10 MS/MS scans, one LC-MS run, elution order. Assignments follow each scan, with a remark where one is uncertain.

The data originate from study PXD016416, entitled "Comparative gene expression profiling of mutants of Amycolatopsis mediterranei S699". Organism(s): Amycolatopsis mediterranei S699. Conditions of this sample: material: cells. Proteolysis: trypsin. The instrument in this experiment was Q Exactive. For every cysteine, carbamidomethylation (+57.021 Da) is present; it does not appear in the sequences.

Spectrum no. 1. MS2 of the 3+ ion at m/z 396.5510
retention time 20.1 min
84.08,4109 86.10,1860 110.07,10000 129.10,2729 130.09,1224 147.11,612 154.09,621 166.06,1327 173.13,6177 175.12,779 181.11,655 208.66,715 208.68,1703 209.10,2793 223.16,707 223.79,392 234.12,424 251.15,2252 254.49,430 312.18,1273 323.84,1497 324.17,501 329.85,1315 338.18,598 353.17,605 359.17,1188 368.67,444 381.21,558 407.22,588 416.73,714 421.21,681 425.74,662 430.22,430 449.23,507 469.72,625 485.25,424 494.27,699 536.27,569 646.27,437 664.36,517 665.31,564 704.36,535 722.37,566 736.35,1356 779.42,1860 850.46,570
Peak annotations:
* 147.11 = y1
* 779.42 = y8
* 850.46 = y9
* 425.74 = y9++
* 494.27 = y10++
* 329.85 = y10+++
* 338.18 = b3
* 129.10 = y1-H2O
* 130.09 = y1-NH3
* 173.13 = a2
* 181.11 = internal HA-CO
* 209.10 = internal HA
* 84.08 = imm. K-NH3
* 86.10 = imm. L/I
* 110.07 = imm. H
Suggested sequence: SIHAAGGRPGHK
Conf.: 0.90
Bonds covered: 4 of 11
Order not shown by the fragments: S1-I2, A5-H11
Likely also present: LHTTAESHHR, 3+, precursor 396.87. Ions: y1 175.12, b2 251.15, y2 312.18, y3 449.23, y4 536.27, y5 665.31, y6 736.35

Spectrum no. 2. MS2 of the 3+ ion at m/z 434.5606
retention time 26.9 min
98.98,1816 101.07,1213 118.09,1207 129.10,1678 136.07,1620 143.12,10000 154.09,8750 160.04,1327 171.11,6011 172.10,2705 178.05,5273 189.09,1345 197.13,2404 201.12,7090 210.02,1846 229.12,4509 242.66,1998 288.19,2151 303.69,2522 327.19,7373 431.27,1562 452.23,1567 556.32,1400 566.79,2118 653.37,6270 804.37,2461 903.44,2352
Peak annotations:
* 431.27 = y4
* 804.37 = y7
* 903.44 = y8
* 452.23 = y8++
* 171.11 = b2
* 143.12 = a2
Suggested sequence: AVVEVEEDAKGR
Conf.: 0.90
Bonds covered: 4 of 11
Order not shown by the fragments: A1-V2, V3-E4, E6-D8, A9-R12

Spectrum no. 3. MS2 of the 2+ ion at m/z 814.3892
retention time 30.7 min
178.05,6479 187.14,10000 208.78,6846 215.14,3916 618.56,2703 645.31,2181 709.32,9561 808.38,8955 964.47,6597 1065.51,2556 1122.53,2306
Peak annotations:
* 709.32 = y7
* 808.38 = y8
* 964.47 = y10
* 1065.51 = y11
* 1122.53 = y12
* 215.14 = b2
* 645.31 = y7-CH4SO
* 187.14 = a2
Suggested sequence: TLSGM(ox)GTGVVTGM(ox)DAAK
Conf.: 0.90
Bonds covered: 6 of 16
Order not shown by the fragments: T1-L2, S3-M5, G8-V9, T11-K17

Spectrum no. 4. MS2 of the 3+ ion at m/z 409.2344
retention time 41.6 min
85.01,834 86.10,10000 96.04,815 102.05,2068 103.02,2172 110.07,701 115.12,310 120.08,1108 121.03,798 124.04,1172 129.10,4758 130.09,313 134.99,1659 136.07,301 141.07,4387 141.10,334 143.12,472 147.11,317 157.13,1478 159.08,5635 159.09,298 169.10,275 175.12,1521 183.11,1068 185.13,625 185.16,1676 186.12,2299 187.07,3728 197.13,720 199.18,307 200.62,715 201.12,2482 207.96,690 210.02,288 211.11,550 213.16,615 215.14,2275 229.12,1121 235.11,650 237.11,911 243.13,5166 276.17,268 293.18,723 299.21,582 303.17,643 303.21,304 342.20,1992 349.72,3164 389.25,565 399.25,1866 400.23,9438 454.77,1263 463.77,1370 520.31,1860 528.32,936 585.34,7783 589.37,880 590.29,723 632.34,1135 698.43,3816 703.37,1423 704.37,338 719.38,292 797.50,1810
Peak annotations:
* 175.12 = y1
* 303.17 = y3
* 400.23 = y4
* 200.62 = y4++
* 528.32 = y5
* 585.34 = y6
* 293.18 = y6++
* 698.43 = y7
* 349.72 = y7++
* 797.50 = y8
* 399.25 = y8++
* 463.77 = y9++
* 520.31 = y10++
* 187.07 = b2
* 454.77 = y9-H2O++
* 159.08 = a2
* 141.10 = internal PA-CO
* 169.10 = internal PA
* 185.16 = internal VL-CO
* 186.12 = internal GK
* 201.12 = internal EV-CO
* 211.11 = internal EV-H2O
* 213.16 = internal VL
* 215.14 = internal EL-CO
* 229.12 = internal EV
* 243.13 = internal EL
* 299.21 = internal LGK
* 342.20 = internal LEV
* 86.10 = imm. L/I
* 102.05 = imm. E
Suggested sequence: GELEVLGKPAGR
Conf.: 0.99
Bonds covered: 9 of 11
Order not shown by the fragments: G1-E2, A10-G11

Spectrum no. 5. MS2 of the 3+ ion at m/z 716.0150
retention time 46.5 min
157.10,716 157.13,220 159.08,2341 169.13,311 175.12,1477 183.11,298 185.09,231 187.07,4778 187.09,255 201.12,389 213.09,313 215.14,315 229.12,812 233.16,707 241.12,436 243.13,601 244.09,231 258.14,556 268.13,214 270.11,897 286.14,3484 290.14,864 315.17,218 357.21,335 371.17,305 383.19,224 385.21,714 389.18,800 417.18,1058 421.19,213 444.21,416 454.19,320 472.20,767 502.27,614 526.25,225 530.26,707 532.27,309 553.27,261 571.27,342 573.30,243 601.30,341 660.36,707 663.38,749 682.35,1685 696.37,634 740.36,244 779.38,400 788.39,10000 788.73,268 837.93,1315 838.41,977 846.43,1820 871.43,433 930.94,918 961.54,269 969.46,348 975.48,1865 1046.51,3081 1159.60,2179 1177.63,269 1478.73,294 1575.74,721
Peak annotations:
* 175.12 = y1
* 290.14 = y2
* 532.27 = y4
* 660.36 = y5
* 846.43 = y7
* 975.48 = y8
* 1046.51 = y9
* 1159.60 = y10
* 682.35 = y12++
* 1478.73 = y13
* 1575.74 = y14
* 788.39 = y14++
* 837.93 = y15++
* 930.94 = y17++
* 187.07 = b2
* 286.14 = b3
* 472.20 = b5
* 571.27 = b6
* 779.38 = y14-H2O++
* 268.13 = b3-H2O
* 454.19 = b5-H2O
* 553.27 = b6-H2O
* 159.08 = a2
* 258.14 = a3
* 444.21 = a5
* 157.10 = internal VG
* 185.09 = internal PD-CO
* 201.12 = internal EV-CO
* 213.09 = internal PD
* 215.14 = internal LE-CO
* 229.12 = internal EV
* 243.13 = internal LE
* 270.11 = internal PDG
* 315.17 = internal GEK
* 383.19 = internal GEVP
* 385.21 = internal VGEV
* 417.18 = internal PDGF
* 530.26 = internal PDGFL
* 601.30 = internal PDGFLA
Suggested sequence: GEVGEVPDGFLAEGEKLEDR
Conf.: 0.99
Bonds covered: 14 of 19
Order not shown by the fragments: G1-E2, G4-E5, G9-F10, G14-E15, L17-E18

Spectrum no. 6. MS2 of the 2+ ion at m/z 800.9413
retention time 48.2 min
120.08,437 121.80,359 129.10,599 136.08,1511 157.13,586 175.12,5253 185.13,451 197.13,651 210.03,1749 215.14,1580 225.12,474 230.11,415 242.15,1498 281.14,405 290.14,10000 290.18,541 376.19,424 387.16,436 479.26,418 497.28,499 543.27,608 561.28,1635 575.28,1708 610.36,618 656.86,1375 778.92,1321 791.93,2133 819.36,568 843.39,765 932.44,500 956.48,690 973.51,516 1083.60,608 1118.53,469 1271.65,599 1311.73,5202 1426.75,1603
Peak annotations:
* 175.12 = y1
* 290.14 = y2
* 561.28 = y4
* 973.51 = y8
* 185.13 = b2
* 242.15 = b3
* 1311.73 = b13
* 1426.75 = b14
* 387.16 = y3-H2O
* 843.39 = y7-NH3
* 956.48 = y8-NH3
* 1271.65 = y11-NH3
* 497.28 = b6-H2O
* 610.36 = b7-H2O
* 157.13 = a2
* 791.93 = p-H2O++
* 197.13 = internal TI-H2O
* 215.14 = internal TI
* 230.11 = internal GAT
Suggested sequence: LAGATTIIAIDRDDR
Conf.: 0.90
Bonds covered: 6 of 14
Order not shown by the fragments: L1-A2, A4-I7, I8-D11, R12-D13

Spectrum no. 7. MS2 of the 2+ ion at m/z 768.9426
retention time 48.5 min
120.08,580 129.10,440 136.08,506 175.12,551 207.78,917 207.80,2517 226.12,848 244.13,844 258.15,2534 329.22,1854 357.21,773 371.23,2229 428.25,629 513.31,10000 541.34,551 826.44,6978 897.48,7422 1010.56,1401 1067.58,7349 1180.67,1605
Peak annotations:
* 175.12 = y1
* 513.31 = y5
* 826.44 = y8
* 897.48 = y9
* 1010.56 = y10
* 1067.58 = y11
* 1180.67 = y12
* 244.13 = b3
* 357.21 = b4
* 226.12 = b3-H2O
* 329.22 = a4
* 258.15 = internal SGL
* 371.23 = internal SGLL
Suggested sequence: VSGLLGIAPTDPAGLR
Conf.: 0.99
Bonds covered: 8 of 15
Order not shown by the fragments: V1-G3, P9-D11, P12-L15

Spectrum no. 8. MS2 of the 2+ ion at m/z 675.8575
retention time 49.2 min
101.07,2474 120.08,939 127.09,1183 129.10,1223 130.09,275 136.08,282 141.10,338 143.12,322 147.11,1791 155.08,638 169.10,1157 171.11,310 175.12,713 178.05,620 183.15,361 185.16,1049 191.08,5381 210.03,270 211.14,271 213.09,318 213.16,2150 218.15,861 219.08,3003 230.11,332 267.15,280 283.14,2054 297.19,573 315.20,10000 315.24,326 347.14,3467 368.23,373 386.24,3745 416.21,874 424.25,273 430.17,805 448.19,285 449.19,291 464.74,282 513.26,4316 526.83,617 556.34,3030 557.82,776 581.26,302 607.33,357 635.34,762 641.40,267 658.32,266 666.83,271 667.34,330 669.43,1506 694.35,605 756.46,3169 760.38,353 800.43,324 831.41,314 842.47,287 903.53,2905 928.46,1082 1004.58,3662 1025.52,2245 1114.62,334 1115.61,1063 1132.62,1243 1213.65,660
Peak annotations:
* 147.11 = y1
* 218.15 = y2
* 315.20 = y3
* 386.24 = y4
* 556.34 = y6
* 669.43 = y7
* 756.46 = y8
* 903.53 = y9
* 1004.58 = y10
* 219.08 = b2
* 347.14 = b3
* 448.19 = b4
* 129.10 = y1-H2O
* 130.09 = y1-NH3
* 297.19 = y3-H2O
* 368.23 = y4-H2O
* 1114.62 = y11-H2O
* 1115.61 = y11-NH3
* 557.82 = y11-H2O++
* 155.08 = b2-CH4SO
* 283.14 = b3-CH4SO
* 430.17 = b4-H2O
* 191.08 = a2
* 141.10 = internal AP-CO
* 143.12 = internal LG-CO
* 169.10 = internal AP
* 171.11 = internal LG
* 230.11 = internal QT
* 101.07 = imm. Q
* 120.08 = imm. F
Suggested sequence: M(ox)AQTFSLGLAPAK
Conf.: 0.99
Bonds covered: 10 of 12
Order not shown by the fragments: M1-A2, G8-L9

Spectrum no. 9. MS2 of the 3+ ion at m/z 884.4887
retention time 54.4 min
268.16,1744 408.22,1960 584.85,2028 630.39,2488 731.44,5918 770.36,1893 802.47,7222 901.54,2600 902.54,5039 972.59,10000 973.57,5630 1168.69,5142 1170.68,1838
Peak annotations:
* 630.39 = y6
* 731.44 = y7
* 802.47 = y8
* 901.54 = y9
* 972.59 = y10
* 1168.69 = y12
* 584.85 = y12++
* 268.16 = internal PVA
* 408.22 = internal PGGPV
Suggested sequence: LAPGGPVYQAGTLSGNPVAVATGLATLR
Conf.: 0.60

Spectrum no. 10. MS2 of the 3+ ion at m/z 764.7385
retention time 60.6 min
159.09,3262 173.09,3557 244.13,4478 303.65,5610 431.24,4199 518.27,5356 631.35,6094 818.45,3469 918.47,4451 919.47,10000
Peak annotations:
* 431.24 = y4
* 518.27 = y5
* 631.35 = y6
* 918.47 = y8
* 173.09 = b2
* 244.13 = b3
* 159.09 = imm. W
Suggested sequence: TAAVTGGYVALADAITWLSAANR
Conf.: 0.90
Bonds covered: 6 of 22
Order not shown by the fragments: T1-A2, V4-I15, T16-W17, A20-R23